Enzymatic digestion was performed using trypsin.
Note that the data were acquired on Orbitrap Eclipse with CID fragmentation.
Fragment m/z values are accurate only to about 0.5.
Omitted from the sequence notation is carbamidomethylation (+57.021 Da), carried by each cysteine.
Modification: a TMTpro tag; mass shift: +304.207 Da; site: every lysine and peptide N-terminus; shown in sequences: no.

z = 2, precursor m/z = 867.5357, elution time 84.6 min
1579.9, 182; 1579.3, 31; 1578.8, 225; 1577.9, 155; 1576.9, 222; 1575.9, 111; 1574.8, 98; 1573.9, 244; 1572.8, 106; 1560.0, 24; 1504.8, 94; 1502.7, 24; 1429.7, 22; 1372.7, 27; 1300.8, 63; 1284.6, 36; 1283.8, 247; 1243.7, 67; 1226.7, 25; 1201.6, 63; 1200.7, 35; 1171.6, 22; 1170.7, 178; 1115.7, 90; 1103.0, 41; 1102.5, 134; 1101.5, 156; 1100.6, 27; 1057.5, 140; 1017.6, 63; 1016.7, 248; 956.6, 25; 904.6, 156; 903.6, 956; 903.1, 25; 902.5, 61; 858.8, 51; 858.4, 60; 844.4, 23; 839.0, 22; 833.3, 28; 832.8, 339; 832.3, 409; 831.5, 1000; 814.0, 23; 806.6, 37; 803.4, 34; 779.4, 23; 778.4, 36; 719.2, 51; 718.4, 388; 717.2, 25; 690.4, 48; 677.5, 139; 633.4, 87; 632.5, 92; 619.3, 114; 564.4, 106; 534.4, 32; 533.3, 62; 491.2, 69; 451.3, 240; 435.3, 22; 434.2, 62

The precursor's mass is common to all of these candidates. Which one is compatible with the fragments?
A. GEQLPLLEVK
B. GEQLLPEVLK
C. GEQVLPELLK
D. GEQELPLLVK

Choice C (GEQVLPELLK).

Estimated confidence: 0.99
What each peak is:
451.3 → y1
564.4 → y2
677.5 → y3
806.6 → y4
903.6 → y5
1016.7 → y6
1115.7 → y7
1243.7 → y8
491.2 → b2
619.3 → b3
718.4 → b4
831.5 → b5
1057.5 → b7
1170.7 → b8
1283.8 → b9
434.2 → y1-NH3
1226.7 → y8-NH3
690.4 → a4
803.4 → a5
435.3 → y1-NH3 M+1
719.2 → b4 M+1
832.3 → b5 M+1
904.6 → y5 M+1
1017.6 → y6 M+1
1171.6 → b8 M+1